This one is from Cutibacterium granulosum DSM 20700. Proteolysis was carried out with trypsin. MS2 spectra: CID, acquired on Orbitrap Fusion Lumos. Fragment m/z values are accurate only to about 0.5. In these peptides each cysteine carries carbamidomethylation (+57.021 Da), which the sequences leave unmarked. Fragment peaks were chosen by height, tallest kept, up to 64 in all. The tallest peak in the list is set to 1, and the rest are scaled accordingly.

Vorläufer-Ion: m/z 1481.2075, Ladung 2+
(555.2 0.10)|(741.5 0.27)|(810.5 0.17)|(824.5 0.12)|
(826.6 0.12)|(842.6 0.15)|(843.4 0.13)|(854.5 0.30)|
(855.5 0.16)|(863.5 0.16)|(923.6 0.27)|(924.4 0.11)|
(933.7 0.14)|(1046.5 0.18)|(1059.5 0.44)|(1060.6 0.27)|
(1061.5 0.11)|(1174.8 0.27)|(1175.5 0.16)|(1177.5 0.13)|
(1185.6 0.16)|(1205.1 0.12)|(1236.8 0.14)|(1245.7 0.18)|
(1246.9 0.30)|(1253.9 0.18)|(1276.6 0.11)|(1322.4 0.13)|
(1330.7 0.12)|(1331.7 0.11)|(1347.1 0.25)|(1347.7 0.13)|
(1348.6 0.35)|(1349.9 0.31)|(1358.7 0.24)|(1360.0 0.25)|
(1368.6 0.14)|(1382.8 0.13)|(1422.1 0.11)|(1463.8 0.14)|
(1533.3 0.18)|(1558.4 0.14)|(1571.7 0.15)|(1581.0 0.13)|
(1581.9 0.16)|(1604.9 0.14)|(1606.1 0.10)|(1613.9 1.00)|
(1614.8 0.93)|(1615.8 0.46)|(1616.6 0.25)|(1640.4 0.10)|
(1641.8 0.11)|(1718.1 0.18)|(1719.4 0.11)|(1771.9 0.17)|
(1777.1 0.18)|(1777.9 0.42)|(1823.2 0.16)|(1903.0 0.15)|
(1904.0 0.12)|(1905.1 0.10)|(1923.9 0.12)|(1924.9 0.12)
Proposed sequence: LGVDAVWLSPFYPSALADGGYDVDDYR
Confidence: 0.90
Modified residues: none
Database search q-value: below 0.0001
Measured neutral mass: 2960.400 Da
Stretches of unproven order: L1-A5, S9-P10, P13-A15, A17-D18, G19-R27
Marked peaks: y15 1613.9 | y15+i 1614.8 | y9 1059.5 | b12 1348.6 | b8 854.5 | y9+i 1060.6 | b9-H2O 923.6 | b7 741.5 | y12 1358.7 | y11 1245.7 | y16 1777.1 | y22(2+) 1253.9 | b11 1185.6 | b8+i 855.5 | b18 1903.0 | y17+i 1924.9 | a8 826.6 | b18+i 1904.0 | y17 1923.9 | b12-H2O 1330.7 | b12-H2O+i 1331.7 | b9-H2O+i 924.4 | b6 555.2